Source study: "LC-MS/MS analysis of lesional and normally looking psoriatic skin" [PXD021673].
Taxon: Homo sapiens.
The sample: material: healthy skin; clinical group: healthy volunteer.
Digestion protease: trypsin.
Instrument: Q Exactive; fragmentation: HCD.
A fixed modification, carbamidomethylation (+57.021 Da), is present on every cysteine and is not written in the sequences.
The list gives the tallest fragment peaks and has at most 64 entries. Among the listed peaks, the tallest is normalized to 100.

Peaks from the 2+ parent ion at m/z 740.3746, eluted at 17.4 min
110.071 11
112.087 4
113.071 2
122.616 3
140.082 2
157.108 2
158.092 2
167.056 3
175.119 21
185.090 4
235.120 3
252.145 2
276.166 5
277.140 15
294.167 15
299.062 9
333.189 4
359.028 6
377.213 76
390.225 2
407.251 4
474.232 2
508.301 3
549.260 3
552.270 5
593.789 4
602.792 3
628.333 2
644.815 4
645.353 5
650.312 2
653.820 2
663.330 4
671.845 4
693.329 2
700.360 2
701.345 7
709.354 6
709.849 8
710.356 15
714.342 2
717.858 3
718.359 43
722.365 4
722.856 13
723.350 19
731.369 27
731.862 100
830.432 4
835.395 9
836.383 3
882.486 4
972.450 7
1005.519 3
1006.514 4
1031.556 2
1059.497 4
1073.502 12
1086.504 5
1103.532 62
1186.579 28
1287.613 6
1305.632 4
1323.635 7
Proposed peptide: HRITHGQTGDTTR 0.99
Modified residues: none | Calculated monoisotopic mass: 1478.7338 Da | Precursor mass error: +0.5 ppm | Matched intensity: 70% | Cleavages seen: 10 of 12 | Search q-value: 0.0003 | Source protein: Filaggrin-2 (FLG2, Q5D862) | Residues: 1540-1552 | Organism: Homo sapiens | Precursor neutral mass: 1478.735 Da
Matched peaks:
imm. H	110.071
imm. R-NH3	112.087
y1-H2O	157.108
y1-NH3	158.092
y1	175.119
y2	276.166
b2-NH3	277.140
b2	294.167
y3	377.213
b3-NH3	390.225
b3	407.251
y4-H2O	474.232
b4	508.301
y5	549.260
b10^2	552.270
y11^2	593.789
b11^2	602.792
b5-NH3	628.333
b5	645.353
y6	650.312
y12-NH3^2	663.330
y12^2	671.845
precursor-H2O^2	731.369
precursor-NH3^2	731.862
b7	830.432
y8	835.395
y9	972.450
y10	1073.502
b10-NH3	1086.504
b10	1103.532
y11	1186.579
b12-H2O	1287.613
b12	1305.632